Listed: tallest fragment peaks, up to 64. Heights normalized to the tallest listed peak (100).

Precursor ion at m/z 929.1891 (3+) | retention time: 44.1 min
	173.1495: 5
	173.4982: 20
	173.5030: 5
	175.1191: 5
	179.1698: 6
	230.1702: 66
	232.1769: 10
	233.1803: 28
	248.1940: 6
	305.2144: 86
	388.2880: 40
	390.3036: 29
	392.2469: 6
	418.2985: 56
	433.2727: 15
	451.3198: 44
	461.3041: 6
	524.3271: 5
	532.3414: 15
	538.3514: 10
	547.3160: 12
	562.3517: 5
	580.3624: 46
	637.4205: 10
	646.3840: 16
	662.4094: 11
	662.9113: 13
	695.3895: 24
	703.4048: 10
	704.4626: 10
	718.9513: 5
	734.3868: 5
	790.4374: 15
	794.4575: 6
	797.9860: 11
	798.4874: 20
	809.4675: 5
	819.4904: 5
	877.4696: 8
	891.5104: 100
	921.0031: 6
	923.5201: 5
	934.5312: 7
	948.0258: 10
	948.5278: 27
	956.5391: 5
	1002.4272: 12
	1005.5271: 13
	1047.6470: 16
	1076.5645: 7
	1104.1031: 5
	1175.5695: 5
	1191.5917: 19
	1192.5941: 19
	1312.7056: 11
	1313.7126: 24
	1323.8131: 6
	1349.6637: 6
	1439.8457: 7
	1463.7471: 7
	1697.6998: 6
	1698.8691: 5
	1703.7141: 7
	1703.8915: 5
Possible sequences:
  (+304.21)-INNGSSQADGTLK(+304.21)PVDEK(+304.21) (99%)
Intensity explained: 59% | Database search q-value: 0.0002 | Protein match: Calcium-activated potassium channel subunit alpha-1 (Kcnma1, Q62976) | Protein positions: 132-149 | Protein's organism: Rattus norvegicus | Neutral mass: 2784.545 Da | Stretches of unproven order: G10-T11
Identified fragments: 305.2144 -> whole tag, 390.3036 -> a1+, 418.2985 -> b1+, 451.3198 -> y1+, 532.3414 -> b2+, 562.3517 -> y2-H2O+, 580.3624 -> y2+, 646.3840 -> b3+, 662.4094 -> y6++, 662.9113 -> y6++ 13C, 695.3895 -> y3+, 703.4048 -> b4+, 704.4626 -> int(GTLK(+304.21)), 718.9513 -> y7++, 790.4374 -> b5+, 794.4575 -> y4+, 797.9860 -> y9++, 798.4874 -> y9++ 13C, 877.4696 -> b6+, 891.5104 -> y5+, 923.5201 -> prec-NH3+++, 948.0258 -> b13++, 1005.5271 -> b7+, 1076.5645 -> b8+, 1191.5917 -> b9+, 1192.5941 -> b9+ 13C, 1323.8131 -> y6+, 1349.6637 -> b11+

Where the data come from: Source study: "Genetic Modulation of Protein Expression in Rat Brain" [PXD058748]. The sample is from Rattus norvegicus. Recorded for this sample: material: whole brain. Digestion: trypsin. Setup: Orbitrap Fusion, HCD.